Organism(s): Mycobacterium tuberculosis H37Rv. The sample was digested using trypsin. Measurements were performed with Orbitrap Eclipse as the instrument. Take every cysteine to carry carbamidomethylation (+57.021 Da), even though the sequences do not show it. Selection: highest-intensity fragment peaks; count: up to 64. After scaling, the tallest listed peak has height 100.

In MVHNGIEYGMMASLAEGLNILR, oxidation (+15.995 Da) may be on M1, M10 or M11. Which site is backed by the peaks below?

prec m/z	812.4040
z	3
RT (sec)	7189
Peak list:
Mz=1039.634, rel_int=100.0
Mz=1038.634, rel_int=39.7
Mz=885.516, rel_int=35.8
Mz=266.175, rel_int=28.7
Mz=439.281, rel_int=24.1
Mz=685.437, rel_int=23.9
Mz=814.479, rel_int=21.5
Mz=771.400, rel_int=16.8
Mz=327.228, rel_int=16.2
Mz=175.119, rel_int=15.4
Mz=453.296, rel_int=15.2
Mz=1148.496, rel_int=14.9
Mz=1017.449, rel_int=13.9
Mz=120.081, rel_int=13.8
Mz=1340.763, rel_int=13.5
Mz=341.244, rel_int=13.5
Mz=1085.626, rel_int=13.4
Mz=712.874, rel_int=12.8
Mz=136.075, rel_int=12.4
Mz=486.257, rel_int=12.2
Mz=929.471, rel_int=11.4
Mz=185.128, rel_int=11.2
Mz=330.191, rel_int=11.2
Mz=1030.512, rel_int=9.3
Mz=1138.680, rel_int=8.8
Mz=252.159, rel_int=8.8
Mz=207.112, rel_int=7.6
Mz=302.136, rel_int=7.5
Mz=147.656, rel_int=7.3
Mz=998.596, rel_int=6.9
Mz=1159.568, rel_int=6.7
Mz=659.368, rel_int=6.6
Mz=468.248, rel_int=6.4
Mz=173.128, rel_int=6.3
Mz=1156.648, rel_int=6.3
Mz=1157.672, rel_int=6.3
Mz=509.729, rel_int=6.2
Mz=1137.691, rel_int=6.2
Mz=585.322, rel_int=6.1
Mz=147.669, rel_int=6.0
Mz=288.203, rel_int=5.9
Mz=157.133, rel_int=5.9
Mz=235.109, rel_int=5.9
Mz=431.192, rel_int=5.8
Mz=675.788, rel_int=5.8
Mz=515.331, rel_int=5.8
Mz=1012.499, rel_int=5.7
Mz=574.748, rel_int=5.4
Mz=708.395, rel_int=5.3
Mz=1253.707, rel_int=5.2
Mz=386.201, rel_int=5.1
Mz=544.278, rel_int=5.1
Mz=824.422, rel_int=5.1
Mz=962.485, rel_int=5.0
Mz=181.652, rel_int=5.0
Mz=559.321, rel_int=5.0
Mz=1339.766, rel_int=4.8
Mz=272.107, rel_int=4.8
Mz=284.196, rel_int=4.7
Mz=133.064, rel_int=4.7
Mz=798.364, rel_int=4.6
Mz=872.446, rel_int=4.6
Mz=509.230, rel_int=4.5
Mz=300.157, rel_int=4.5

The ion evidence from b9(2+) at 509.230 and b9 at 1017.449 matches a modified M1 and not a modification on M10. The site that agrees with b10(2+) at 574.748, b9 at 1017.449 and b10 at 1148.496 is M1 and not M11. The site is M1, and the peptide is written M(+15.99)VHNGIEYGMMASLAEGLNILR.

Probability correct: 0.95
What each peak is: y1 +R = 175.12, y2 +L = 288.20, y4 +NI = 515.33, y6 +GL = 685.44, y7 +E = 814.48, y8 +A = 885.52, y9 +L = 998.60, y10 +S = 1085.63, b9 = 1017.45, b9(2+) = 509.23, b10 +M = 1148.50, b10(2+) = 574.75, b12(2+) +MA = 675.79, internal GIE = 300.16, imm Y = 136.08
Probably co-isolated: AYAPFADLIWMETGTPDLEAAR (3+), giving b2 = 235.11, y5 = 559.32, y7 = 771.40, y8 = 872.45, y9 = 929.47, y10 = 1030.51, y11 = 1159.57